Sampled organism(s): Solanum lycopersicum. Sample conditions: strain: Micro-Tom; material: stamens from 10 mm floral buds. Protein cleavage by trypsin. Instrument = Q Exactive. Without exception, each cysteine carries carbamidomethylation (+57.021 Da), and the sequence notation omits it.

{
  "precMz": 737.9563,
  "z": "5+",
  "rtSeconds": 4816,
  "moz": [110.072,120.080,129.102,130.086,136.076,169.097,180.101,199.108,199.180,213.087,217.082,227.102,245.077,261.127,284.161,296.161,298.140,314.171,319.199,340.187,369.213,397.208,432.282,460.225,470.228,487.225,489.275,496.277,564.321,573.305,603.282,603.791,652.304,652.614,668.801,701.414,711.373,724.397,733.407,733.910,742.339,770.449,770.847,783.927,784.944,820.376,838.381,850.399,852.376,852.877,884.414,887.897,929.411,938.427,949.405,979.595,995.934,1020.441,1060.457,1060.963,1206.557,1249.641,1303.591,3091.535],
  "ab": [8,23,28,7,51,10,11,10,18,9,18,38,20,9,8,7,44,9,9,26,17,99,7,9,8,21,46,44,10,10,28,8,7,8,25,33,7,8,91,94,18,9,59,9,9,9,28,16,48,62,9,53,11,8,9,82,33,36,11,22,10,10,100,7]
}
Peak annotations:
mz,ion
110.07,immonium H
120.08,immonium F
129.10,y1-H2O
130.09,y1-NH3
136.08,immonium Y
169.10,b3-H2O 2+
199.11,int(TP)
217.08,int(TD)
227.10,b4-NH3 2+
245.08,int(ED)
261.13,int(LM[Oxidation])
319.20,y3
340.19,int(PEL)
432.28,y4
470.23,b4
487.23,int(PELM[Oxidation])
489.28,y13 3+
603.28,b12 2+
668.80,b13 2+
701.41,y13-CH4SO 2+
711.37,b7
724.40,y13-H2O 2+
733.41,y13 2+
733.91,y13 2+ M+1
742.34,b14 2+
770.85,b15 2+
783.93,y14 2+
852.38,b16 2+
852.88,b16 2+ M+1
887.90,b17 2+
929.41,b18-H2O 2+
938.43,b18 2+
979.60,y9
995.93,b19 2+
1060.46,b20 2+
1060.96,b20 2+ M+1
Plausible peptides:
1) KPEDIGAGDQGHMFGYATDETPELM[Oxidation]PLTHVLATK (90%)
Mods: oxidation on M25; Formula: C161H249N41O54S2; Share of listed intensity explained: 65%; Bond coverage: 15 of 33; Protein's organism: Solanum lycopersicum; Residues the ladder does not order: K1-D4, I5-A7, G8-H12, P22-M25, P26-V30, A32-K34